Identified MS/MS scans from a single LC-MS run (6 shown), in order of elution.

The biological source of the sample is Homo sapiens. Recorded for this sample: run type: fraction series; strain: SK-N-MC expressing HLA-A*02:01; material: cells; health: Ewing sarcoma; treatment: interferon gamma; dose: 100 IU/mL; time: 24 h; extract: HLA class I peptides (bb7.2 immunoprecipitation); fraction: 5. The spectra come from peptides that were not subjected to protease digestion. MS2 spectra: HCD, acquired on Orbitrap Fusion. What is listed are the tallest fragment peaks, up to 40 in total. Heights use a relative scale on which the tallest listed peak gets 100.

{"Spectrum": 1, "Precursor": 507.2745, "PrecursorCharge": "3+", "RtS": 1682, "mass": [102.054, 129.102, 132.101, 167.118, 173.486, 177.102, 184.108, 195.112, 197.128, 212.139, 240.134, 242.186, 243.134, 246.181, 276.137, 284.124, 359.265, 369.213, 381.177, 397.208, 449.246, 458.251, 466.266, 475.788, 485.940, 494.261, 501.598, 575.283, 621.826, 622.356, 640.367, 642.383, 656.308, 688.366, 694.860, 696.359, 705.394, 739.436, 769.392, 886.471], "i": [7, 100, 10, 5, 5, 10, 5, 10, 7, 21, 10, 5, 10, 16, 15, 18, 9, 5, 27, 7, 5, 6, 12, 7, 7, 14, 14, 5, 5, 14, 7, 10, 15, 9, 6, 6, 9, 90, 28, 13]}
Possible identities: {"KLM(ox)EVEKEKQEL": "high"}
Protein: Nucleoprotein TPR (TPR, P12270)
Peak assignments: Imm-E (102.054); y(1) (132.101); b(3)^2+ (195.112); b(2) (242.186); y(2)-18 (243.134); precursor-64^3+ (485.940); precursor-17^3+ (501.598); b(10)-17^2+ (621.826); b(11)^2+ (694.860); y(11)^2+ (696.359)
Likely also present: KM(ox)PPGEIKV, 2+, precursor 507.79. Ions: y(2) (246.181); b(2) (276.137); y(3) (359.265); y(6) (642.383); b(6) (656.308); y(7) (739.436); b(7) (769.392); y(8) (886.471)

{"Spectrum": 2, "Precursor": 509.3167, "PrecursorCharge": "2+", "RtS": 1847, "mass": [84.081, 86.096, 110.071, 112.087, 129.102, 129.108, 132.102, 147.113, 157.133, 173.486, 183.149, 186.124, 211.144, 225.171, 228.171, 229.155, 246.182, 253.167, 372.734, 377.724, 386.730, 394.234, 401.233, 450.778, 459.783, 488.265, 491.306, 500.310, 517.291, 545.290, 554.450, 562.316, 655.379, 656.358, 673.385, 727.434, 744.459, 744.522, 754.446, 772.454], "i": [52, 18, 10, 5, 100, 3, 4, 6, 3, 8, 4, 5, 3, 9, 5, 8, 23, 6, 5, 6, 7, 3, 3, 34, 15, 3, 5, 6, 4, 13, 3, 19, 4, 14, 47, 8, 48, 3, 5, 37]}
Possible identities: {"RLMSGKVKV": "very high"}
Peak assignments: Imm-K-17 (84.081); Imm-L/I (86.096); Imm-R-17 (112.087); int(GK) (186.124); y(2)-18 (228.171); y(2)-17 (229.155); y(2) (246.182); b(2)-17 (253.167); b(7)-18^2+ (377.724); b(7)^2+ (386.730); b(3) (401.233); b(8)^2+ (450.778); b(4) (488.265); precursor-18^2+ (500.310); a(5) (517.291); b(5) (545.290); b(6)-18 (655.379); b(6)-17 (656.358); b(6) (673.385); a(7) (744.459); b(7)-18 (754.446); b(7) (772.454)

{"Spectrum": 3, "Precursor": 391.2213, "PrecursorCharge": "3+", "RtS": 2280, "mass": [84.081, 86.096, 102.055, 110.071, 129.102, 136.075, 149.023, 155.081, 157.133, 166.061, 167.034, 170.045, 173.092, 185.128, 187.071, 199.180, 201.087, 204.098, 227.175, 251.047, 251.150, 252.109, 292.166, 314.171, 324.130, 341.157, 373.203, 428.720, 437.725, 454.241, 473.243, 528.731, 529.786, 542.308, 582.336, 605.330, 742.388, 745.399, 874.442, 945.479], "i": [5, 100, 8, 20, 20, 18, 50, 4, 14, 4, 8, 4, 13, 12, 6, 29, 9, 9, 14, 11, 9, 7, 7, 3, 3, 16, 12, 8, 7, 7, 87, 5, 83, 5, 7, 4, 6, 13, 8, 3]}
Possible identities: {"ILAEYKIHNA": "very high"}
Protein: Developmentally-regulated GTP-binding protein 1 (DRG1, Q9Y295)
Peak assignments: Imm-K-17 (84.081); Imm-L/I (86.096); Imm-E (102.055); Imm-H (110.071); Imm-Y (136.075); int(LA-28) (157.133); int(AE-28) (173.092); int(LA) (185.128); y(2)-17 (187.071); a(2) (199.180); int(AE) (201.087); y(2) (204.098); b(2) (227.175); int(IH) (251.150); int(HN) (252.109); int(YK) (292.166); int(LAE) (314.171); y(3)-17 (324.130); y(3) (341.157); y(6)^2+ (373.203); y(7)-18^2+ (428.720); y(7)^2+ (437.725); y(4) (454.241); y(8)^2+ (473.243); y(9)^2+ (529.786); int(YKIH) (542.308); y(5) (582.336); y(6) (745.399); y(7) (874.442); y(8) (945.479)

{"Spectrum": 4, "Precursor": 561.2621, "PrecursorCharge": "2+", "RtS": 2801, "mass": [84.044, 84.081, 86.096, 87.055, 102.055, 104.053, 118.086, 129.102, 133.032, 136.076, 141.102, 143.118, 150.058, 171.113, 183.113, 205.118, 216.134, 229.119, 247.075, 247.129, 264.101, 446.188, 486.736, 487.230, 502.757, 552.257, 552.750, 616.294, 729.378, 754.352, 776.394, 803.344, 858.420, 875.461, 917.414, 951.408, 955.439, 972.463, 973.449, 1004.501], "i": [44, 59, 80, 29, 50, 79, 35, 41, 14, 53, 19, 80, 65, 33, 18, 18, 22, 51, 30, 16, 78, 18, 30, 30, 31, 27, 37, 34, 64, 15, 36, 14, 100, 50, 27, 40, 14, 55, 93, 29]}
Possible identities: {"GLSKDDIENM": "very high"}
Protein: Stress-70 protein, mitochondrial (HSPA9, P38646)
Peak assignments: Imm-E-18 (84.044); Imm-K-17 (84.081); Imm-L/I (86.096); Imm-N (87.055); Imm-E (102.055); Imm-M (104.053); a(2) (143.118); y(1) (150.058); b(2) (171.113); int(SK) (216.134); int(DI) (229.119); y(2)-17 (247.075); y(2) (264.101); int(SKDD) (446.188); b(9)^2+ (486.736); precursor-18^2+ (552.257); precursor-17^2+ (552.750); b(6) (616.294); b(7) (729.378); b(8) (858.420); y(8) (951.408); b(9)-17 (955.439); b(9) (972.463)

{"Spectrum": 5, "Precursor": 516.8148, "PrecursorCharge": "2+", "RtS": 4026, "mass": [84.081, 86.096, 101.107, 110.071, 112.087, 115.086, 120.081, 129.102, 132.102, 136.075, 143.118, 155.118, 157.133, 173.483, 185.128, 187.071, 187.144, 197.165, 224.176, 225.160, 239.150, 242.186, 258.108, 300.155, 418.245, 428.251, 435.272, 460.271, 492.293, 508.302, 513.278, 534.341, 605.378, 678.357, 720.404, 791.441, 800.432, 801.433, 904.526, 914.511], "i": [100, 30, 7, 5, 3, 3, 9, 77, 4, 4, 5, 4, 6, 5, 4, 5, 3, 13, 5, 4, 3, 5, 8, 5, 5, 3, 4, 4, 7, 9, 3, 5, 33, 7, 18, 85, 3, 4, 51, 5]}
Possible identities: {"KLADAVRFL": "very high"}
Protein: WD repeat and FYVE domain-containing protein 3 (WDFY3, Q8IZQ1)
Peak assignments: Imm-K-17 (84.081); Imm-L/I (86.096); a(1) (101.107); Imm-R-17 (112.087); Imm-F (120.081); y(1) (132.102); int(LA-28) (157.133); int(LA) (185.128); int(AD) (187.071); b(2)-18 (224.176); b(2)-17 (225.160); b(2) (242.186); int(ADA) (258.108); int(LAD) (300.155); y(3)-17 (418.245); b(4) (428.251); y(3) (435.272); precursor-17^2+ (508.302); y(4) (534.341); y(5) (605.378); y(6) (720.404); y(7) (791.441); y(8) (904.526)

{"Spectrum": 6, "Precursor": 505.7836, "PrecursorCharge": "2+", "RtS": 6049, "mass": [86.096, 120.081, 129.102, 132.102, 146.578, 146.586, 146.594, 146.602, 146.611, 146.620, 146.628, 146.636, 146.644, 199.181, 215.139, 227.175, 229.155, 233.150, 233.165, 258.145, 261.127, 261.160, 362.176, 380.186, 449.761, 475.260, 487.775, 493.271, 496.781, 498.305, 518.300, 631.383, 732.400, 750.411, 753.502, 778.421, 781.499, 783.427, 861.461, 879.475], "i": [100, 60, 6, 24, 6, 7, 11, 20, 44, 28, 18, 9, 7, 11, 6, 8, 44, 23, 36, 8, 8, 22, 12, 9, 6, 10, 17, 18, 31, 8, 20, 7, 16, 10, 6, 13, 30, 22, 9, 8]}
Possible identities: {"FLTGVLM(ox)TL": "very high"}
Protein: Membrane-bound glycerophospholipid O-acyltransferase 2 (MBOAT2, Q6ZWT7)
Peak assignments: Imm-L/I (86.096); Imm-F (120.081); y(1) (132.102); y(2)-18 (215.139); y(2) (233.150); a(2) (233.165); int(TGV) (258.145); int(LM(ox)) (261.127); b(2) (261.160); y(3)-18 (362.176); y(3) (380.186); y(4)-18 (475.260); y(4) (493.271); precursor-18^2+ (496.781); b(5) (518.300); b(6) (631.383); y(7)-18 (732.400); y(7) (750.411); b(7) (778.421); b(8)-18 (861.461); b(8) (879.475)